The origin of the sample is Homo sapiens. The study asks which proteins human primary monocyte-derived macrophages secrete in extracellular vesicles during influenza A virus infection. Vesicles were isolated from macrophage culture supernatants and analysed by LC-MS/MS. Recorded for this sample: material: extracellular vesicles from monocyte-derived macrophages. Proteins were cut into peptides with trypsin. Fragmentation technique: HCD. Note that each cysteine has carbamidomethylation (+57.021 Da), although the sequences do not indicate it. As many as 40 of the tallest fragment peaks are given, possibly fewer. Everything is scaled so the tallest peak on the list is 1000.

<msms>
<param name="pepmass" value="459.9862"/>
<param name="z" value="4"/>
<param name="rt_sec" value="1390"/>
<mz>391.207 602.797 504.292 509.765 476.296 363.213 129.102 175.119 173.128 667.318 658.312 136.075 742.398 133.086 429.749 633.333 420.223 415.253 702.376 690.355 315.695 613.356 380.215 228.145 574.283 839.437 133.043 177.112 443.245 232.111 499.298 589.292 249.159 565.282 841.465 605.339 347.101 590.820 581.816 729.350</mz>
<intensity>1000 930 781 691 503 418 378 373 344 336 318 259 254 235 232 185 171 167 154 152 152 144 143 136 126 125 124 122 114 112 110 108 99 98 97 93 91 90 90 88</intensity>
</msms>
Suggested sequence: RAYLEGECVEWLRR (99%)
Bond coverage: 10 of 13; Protein's organism: Homo sapiens; Observed mass: 1835.916 Da; Residues whose order the peaks leave open: R1-A2, W11-R13
Assigned peaks:
* 133.043 = imm(C(cam))
* 136.075 = imm(Y)
* 175.119 = y1
* 228.145 = b2
* 315.695 = y4++
* 347.101 = int(GEC)
* 363.213 = a3
* 380.215 = y5++
* 391.207 = b3
* 429.749 = y6++
* 476.296 = a4
* 504.292 = b4
* 509.765 = y7++
* 565.282 = y8-H2O++
* 574.283 = y8++
* 602.797 = y9++
* 605.339 = a5
* 613.356 = y4-NH3
* 633.333 = b5
* 658.312 = y10-H2O++
* 667.318 = y10++
* 690.355 = b6
* 742.398 = y5-NH3
* 841.465 = y6-NH3